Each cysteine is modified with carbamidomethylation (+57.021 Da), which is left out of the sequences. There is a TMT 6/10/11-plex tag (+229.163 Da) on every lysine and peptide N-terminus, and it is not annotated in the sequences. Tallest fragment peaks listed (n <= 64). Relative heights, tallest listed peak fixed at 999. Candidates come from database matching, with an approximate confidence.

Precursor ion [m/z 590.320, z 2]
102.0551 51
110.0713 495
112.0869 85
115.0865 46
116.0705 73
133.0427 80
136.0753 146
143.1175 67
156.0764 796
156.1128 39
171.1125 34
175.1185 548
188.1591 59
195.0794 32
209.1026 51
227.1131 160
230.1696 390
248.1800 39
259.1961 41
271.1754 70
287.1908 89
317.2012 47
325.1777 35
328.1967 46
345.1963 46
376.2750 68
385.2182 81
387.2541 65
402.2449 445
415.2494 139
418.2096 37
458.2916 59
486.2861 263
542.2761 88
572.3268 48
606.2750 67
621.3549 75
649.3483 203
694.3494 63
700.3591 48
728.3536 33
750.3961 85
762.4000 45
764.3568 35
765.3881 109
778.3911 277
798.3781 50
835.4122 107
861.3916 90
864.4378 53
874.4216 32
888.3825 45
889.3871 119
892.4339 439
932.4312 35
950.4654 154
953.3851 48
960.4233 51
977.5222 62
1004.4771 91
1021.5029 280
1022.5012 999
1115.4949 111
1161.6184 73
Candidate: GQAYEGGIR (99%)
Mods: only the fixed ones
Formula: C48[13C]4H83N14[15N]O16
Theoretical neutral mass: 1178.6247 Da
Explained intensity: 45%
Bonds covered: 8 of 8
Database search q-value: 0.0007
Source protein: Sulfatase N-terminal domain-containing protein (NEMVEDRAFT_v1g215719, A7SQ82)
Fragment annotation:
- 102.06: imm(E)
- 112.09: imm(R-NH3)
- 136.08: imm(Y)
- 175.12: y1
- 230.17: cleaved tag
- 259.20: a1
- 271.18: y2-NH3
- 287.19: b1
- 328.20: y3-NH3
- 385.22: y4-NH3
- 387.25: a2
- 402.24: y4
- 415.25: b2
- 458.29: a3
- 486.29: b3
- 621.35: a4
- 649.35: b4
- 694.35: y6
- 750.40: a5
- 765.39: y7
- 778.39: b5
- 835.41: b6
- 864.44: a7
- 874.42: b7-H2O
- 892.43: b7

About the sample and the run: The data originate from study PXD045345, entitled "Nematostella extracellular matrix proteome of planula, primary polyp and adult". The biological source of the sample is Nematostella vectensis. Experimental condition: material: decellularized mesoglea (extracellular matrix). Digestion was done with trypsin. Source instrument: Q Exactive.